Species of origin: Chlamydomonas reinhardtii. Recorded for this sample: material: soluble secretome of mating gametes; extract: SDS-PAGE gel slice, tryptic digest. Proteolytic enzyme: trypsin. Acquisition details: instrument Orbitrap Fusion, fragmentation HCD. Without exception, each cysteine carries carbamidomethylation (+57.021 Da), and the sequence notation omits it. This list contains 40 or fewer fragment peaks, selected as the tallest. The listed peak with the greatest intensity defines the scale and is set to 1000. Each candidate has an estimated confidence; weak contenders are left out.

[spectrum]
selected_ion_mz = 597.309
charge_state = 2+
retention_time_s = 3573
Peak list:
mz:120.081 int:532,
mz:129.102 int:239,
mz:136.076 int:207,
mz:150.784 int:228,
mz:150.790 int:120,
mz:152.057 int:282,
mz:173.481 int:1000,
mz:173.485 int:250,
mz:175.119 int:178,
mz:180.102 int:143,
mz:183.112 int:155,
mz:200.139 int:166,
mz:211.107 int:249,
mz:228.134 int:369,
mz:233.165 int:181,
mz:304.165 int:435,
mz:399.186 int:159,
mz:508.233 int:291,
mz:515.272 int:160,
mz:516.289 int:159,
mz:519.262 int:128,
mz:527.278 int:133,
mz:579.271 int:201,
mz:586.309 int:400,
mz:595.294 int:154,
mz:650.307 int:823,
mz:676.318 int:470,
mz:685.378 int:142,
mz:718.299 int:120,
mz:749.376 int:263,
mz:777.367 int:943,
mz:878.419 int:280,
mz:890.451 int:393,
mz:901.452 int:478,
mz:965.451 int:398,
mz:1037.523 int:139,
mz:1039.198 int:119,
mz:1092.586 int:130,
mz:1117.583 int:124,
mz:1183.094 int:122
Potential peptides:
* GVFLTCQAAAR (prob. 99%)
Modifications: only the fixed ones; Elemental formula: C51H84N16O15S; Share of listed intensity explained: 32%; Source protein: Ketoreductase domain-containing protein (CHLRE_07g315750v5, A8I6B9); Species: Chlamydomonas reinhardtii; Measured neutral mass: 1192.603 Da; Residues the ladder does not order: G1-V2, Q7-A10
Interpreted peaks: 120.081 = immonium F, 129.102 = a(2), 175.119 = y(1), 304.165 = b(3), 516.289 = y(5), 519.262 = y(9) 2+, 676.318 = y(6), 777.367 = y(7), 890.451 = y(8), 1037.523 = y(9)
Further peaks fit a co-eluting peptide: LNSEVAAWM[Oxidation]R [z=2] - 228.134 = b(2), 508.233 = y(3), 579.271 = y(4), 650.307 = y(5), 749.376 = y(6), 878.419 = y(7), 965.451 = y(8)